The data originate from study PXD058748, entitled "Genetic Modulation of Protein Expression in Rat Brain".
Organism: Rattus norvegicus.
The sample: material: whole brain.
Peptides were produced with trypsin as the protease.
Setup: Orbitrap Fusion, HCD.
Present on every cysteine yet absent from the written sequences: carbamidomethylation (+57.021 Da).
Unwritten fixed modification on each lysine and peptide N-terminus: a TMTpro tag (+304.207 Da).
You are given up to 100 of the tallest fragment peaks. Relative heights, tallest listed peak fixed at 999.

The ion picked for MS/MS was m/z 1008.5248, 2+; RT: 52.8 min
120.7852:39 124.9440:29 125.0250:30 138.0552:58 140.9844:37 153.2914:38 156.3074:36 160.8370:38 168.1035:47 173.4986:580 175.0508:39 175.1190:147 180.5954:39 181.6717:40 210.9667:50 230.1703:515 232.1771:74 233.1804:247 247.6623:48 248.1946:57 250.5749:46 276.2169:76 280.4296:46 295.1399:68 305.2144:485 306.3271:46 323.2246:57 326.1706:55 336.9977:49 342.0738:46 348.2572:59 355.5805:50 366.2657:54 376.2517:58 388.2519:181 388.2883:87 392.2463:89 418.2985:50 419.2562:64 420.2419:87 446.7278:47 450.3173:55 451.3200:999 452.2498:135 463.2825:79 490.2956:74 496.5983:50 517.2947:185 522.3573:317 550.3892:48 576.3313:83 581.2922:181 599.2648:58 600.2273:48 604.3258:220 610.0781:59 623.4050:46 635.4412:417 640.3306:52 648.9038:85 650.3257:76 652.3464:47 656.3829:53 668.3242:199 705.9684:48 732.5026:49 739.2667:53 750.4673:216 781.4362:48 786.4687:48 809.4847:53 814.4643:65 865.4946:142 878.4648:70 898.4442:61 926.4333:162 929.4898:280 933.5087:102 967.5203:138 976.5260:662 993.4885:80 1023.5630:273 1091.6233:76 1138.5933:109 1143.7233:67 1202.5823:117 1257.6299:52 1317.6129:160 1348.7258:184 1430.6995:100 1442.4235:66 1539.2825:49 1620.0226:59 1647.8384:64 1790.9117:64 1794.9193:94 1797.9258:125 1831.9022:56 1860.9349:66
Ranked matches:
- M[+15.9949]ESPIDSADDLAK | 0.99
Mods: oxidation on M1 | Formula: C73[13C]14H144N16[15N]4O31S | Calculated mass: 2015.0378 Da | Precursor mass error: -1.4 ppm | Share of listed intensity explained: 50% | Bonds covered: 10 of 12 | Residues whose order the peaks leave open: P4-I5, S7-A8
Assigned peaks: {"305.2144": "cleaved tag", "326.1706": "int PID", "451.3200": "y1", "452.2498": "b1", "517.2947": "b2-CH4SO", "522.3573": "y2", "581.2922": "b2", "599.2648": "int PIDSAD", "604.3258": "b3-CH4SO", "635.4412": "y3", "640.3306": "a3", "668.3242": "b3", "750.4673": "y4", "814.4643": "b5-CH4SO", "865.4946": "y5", "878.4648": "b5", "929.4898": "b6-CH4SO", "976.5260": "precursor-CH4SO 2+", "993.4885": "b6", "1023.5630": "y7", "1138.5933": "y8", "1202.5823": "b9-CH4SO", "1317.6129": "b10-CH4SO", "1348.7258": "y10", "1430.6995": "b11-CH4SO"}